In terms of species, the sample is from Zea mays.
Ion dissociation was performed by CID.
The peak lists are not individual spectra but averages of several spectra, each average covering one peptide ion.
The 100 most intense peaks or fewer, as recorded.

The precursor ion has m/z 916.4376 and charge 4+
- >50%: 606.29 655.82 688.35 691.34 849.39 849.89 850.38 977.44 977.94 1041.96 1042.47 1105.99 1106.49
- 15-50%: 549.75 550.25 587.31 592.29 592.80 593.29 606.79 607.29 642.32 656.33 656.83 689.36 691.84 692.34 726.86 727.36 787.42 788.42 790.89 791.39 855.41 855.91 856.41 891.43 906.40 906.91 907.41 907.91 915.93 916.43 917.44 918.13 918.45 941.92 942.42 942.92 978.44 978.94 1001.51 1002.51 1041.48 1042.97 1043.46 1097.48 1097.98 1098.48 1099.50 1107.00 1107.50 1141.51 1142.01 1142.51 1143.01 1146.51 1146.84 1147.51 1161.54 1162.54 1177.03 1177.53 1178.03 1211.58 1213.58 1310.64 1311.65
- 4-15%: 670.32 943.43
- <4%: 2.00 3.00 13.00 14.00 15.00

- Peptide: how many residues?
  The peptide has 33 residues.

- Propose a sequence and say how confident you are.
  LLC[Carbamidomethyl]DMAHISGLVAAQEAANPFEYC[Carbamidomethyl]DVVTTTTHK
Confidence in the match: 0.99

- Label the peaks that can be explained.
  y5 (587.31), y6 +T (688.35), y7 +V (787.42), y9 +DV (1001.51), y10 +C[Carbamidomethyl] (1161.54), y14(2+) (849.39), y15(2+) +N (906.40), y16(2+) +A (941.92), y17(2+) +A (977.44), y18(2+) +E (1041.96), y19(2+) +Q (1105.99), y20(2+) +A (1141.51), y21(2+) +A (1177.03), b9 (1041.48), b10(2+) +G (549.75), b11 +L (1211.58), b11(2+) (606.29), b12 +V (1310.64), b12(2+) (655.82), b13(2+) +A (691.34), b14(2+) +A (726.86), b15(2+) +Q (790.89), b16(2+) +E (855.41), y19-NH3(2+) (1097.48), parent(4+) (916.43), b10(2+) iso1 (550.25), b11(2+) iso1 (606.79), b11(2+) iso2 (607.29), b12(2+) iso1 (656.33), b12(2+) iso2 (656.83), y6 iso1 (689.36), b13(2+) iso1 (691.84), b13(2+) iso2 (692.34), b14(2+) iso1 (727.36), y7 iso1 (788.42), b15(2+) iso1 (791.39), y14(2+) iso1 (849.89), y14(2+) iso2 (850.38), b16(2+) iso1 (855.91), b16(2+) iso2 (856.41), y15(2+) iso1 (906.91), y15(2+) iso2 (907.41), y15(2+) iso3 (907.91), y16(2+) iso1 (942.42), y16(2+) iso2 (942.92), y16(2+) iso3 (943.43), y17(2+) iso1 (977.94), y17(2+) iso2 (978.44), y17(2+) iso3 (978.94), y9 iso1 (1002.51), y18(2+) iso1 (1042.47), y18(2+) iso2 (1042.97), y18(2+) iso3 (1043.46), y19-NH3(2+) iso1 (1097.98), y19-NH3(2+) iso2 (1098.48), y19(2+) iso1 (1106.49), y19(2+) iso2 (1107.00), y19(2+) iso3 (1107.50), y20(2+) iso1 (1142.01), y20(2+) iso2 (1142.51), y20(2+) iso3 (1143.01), y10 iso1 (1162.54), y21(2+) iso1 (1177.53), y21(2+) iso2 (1178.03), b12 iso1 (1311.65)

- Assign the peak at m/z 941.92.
  You are looking at y16(2+) at m/z 941.92, which corresponds to the last 16 residues (ANPFEYCDVVTTTTHK), charge 2+.

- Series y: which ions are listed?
  y5, y6, y7, y9, y10, y14, y15, y16, y17, y18, y19, y20 and y21.

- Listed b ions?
  b9, b10, b11, b12, b13, b14, b15 and b16.